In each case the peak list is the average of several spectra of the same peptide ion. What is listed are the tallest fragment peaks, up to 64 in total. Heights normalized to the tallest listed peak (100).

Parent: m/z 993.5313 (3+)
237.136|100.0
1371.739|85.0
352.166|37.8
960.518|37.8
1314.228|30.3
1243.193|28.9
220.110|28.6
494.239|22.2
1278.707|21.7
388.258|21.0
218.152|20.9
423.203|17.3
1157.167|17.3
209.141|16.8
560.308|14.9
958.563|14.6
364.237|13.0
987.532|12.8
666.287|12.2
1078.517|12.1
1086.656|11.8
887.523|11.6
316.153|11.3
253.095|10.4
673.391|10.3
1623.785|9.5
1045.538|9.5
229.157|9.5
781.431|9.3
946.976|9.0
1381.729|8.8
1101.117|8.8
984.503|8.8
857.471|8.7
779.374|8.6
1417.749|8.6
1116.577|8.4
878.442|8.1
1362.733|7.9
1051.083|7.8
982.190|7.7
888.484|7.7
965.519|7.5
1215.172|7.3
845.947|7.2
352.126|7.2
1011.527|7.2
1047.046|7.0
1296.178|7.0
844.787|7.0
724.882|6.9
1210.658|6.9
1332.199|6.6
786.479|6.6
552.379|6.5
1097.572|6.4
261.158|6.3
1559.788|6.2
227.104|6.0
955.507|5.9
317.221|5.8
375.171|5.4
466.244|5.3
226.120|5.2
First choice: VHDAAGDIVSLRDVIESDKATLLGDAVAK [99%]
Chemical formula: C128H216N36O45 | Stretches of unproven order: G6-D7, S10-V14, S17-D18, G24-D25, A28-K29
Peaks accounted for:
b(2) 237.136
y(27)^2 1371.739
b(3) 352.166
y(28)^3 960.518
y(26)^2 1314.228
y(24)^2 1243.193
b(5) 494.239
y(25)^2 1278.707
y(4) 388.258
y(2) 218.152
b(4) 423.203
y(22)^2 1157.167
a(2) 209.141
y(6) 560.308
y(10) 958.563
p-18^3 987.532
b(7) 666.287
y(11) 1086.656
y(9) 887.523
internal-HD 253.095
y(7) 673.391
b(15)^2 781.431
b(18)^2 946.976
b(8) 779.374
y(14) 1417.749
b(9) 878.442
y(27)-18^2 1362.733
y(20)^2 1051.083
b(16)^2 845.947
b(25)^2 1296.178
b(14)^2 724.882
y(8) 786.479
y(3) 317.221
a(5) 466.244

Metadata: The sample originates from Escherichia coli. Ions fragmented via HCD.